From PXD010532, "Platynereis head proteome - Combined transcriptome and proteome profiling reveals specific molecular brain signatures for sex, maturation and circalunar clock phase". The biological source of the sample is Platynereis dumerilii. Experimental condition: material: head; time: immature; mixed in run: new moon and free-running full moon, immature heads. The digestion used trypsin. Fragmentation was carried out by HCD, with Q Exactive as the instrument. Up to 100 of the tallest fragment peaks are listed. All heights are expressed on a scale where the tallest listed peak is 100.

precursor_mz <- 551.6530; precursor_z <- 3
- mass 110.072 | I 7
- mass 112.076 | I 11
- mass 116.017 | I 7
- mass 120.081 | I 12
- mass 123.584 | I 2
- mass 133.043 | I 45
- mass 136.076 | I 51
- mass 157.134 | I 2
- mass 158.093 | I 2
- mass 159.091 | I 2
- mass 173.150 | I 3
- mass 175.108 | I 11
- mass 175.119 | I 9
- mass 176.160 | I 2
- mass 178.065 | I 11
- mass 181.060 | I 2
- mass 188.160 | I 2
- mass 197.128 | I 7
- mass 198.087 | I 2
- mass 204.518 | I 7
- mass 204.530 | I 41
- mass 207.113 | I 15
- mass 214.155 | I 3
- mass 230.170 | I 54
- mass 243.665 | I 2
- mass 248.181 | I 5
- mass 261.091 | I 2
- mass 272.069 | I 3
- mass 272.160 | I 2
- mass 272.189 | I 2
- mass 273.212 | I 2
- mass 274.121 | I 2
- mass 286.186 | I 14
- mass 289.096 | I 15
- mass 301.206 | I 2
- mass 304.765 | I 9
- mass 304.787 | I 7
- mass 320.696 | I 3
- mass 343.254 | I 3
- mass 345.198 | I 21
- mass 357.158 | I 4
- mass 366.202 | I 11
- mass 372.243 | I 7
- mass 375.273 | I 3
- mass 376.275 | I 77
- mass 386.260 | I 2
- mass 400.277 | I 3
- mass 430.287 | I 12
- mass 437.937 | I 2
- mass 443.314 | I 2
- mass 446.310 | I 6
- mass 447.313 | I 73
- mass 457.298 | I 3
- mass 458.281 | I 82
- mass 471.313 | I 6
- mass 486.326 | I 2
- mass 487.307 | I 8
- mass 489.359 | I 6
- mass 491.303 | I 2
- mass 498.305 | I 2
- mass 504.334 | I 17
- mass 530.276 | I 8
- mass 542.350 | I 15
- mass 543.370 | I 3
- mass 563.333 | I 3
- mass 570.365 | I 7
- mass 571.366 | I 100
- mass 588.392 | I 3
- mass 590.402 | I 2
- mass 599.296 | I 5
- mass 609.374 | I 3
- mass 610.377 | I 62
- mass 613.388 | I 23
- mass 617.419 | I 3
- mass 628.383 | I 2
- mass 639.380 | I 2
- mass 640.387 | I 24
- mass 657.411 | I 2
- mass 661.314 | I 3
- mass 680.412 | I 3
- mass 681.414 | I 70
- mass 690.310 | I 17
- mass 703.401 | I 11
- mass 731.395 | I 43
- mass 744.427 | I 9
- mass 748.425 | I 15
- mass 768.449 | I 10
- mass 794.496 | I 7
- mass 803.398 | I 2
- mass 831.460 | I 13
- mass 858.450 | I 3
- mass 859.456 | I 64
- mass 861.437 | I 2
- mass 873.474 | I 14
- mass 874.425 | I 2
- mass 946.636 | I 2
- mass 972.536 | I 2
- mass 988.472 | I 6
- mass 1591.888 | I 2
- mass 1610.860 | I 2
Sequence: [TMT6plex]-DIIC[Carbamidomethyl]QIAYAK[TMT6plex], probability 99%
Mods: a TMT 6/10/11-plex tag on the N-terminus, carbamidomethylation on C4 and a TMT 6/10/11-plex tag on K10 | Molecular formula: C69[13C]8H127N15[15N]2O20S | Calculated mass: 1651.9373 Da | Error: -0.1 ppm | Share of listed intensity explained: 62% | Bonds covered: 9 of 9 | Protein: Ribosomal protein 5 large subunit (Q2N1B3) | Position in protein: 37-46 | Precursor neutral mass: 1651.937 Da
Assigned peaks:
* 133.04 = imm(C(cam))
* 136.08 = imm(Y)
* 230.17 = tag ion
* 274.12 = internal-IC[Carbamidomethyl]
* 289.10 = internal-C[Carbamidomethyl]Q
* 345.20 = b(1)
* 376.28 = y(1)
* 430.29 = a(2)
* 447.31 = y(2)
* 458.28 = b(2)
* 543.37 = a(3)
* 571.37 = b(3)
* 610.38 = y(3)
* 681.41 = y(4)
* 703.40 = a(4)
* 731.40 = b(4)
* 794.50 = y(5)
* 831.46 = a(5)
* 859.46 = b(5)
* 972.54 = b(6)